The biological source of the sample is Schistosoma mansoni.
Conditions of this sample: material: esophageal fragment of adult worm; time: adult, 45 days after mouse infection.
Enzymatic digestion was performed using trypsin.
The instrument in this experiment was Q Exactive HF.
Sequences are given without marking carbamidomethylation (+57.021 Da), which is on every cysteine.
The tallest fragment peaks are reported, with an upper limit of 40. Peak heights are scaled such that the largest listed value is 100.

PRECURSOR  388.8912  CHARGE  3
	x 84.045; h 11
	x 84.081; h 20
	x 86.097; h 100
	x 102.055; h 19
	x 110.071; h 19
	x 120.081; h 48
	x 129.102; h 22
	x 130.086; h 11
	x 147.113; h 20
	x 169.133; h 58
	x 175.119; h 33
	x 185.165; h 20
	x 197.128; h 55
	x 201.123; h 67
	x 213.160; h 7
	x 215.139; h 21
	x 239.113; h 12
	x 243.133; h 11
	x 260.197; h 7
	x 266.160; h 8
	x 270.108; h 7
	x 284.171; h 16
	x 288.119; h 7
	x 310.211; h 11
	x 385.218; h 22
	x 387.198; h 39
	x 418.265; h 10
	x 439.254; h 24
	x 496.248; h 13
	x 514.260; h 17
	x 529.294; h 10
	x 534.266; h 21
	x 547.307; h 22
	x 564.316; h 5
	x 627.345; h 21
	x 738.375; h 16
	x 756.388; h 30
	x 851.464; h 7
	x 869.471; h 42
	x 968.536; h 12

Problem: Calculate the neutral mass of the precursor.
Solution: Mass (neutral) 1163.652 Da, computed as (m/z − 1.00728) × 3.

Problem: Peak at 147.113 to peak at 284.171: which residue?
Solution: Between the peaks lies a gap of 137.058, matching histidine (H), for which the residue mass is 137.059.

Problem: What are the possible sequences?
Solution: VPVIEIETHK
Conf.: 99%

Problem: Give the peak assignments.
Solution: imm E-H2O 84.045, imm K-NH3 84.081, imm L/I 86.097, imm E 102.055, imm H 110.071, y1-H2O+ 129.102, y1-NH3+ 130.086, y1+ 147.113, a2+ 169.133, int VI-CO 185.165, b2+ 197.128, int VI 213.160, int IE-CO 215.139, int TH 239.113, int IE 243.133, y2-H2O+ 266.160, y2+ 284.171, int PVI 310.211, y3+ 385.218, int PVIE 439.254, y4-H2O+ 496.248, y4+ 514.260, y5+ 627.345, y6-H2O+ 738.375, y6+ 756.388, y7-H2O+ 851.464, y7+ 869.471, y8+ 968.536

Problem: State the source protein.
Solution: Dynein heavy chain, cytoplasmic (A0A3Q0KQP0), residues 2624 to 2633 (other genes whose proteins hold it: 3).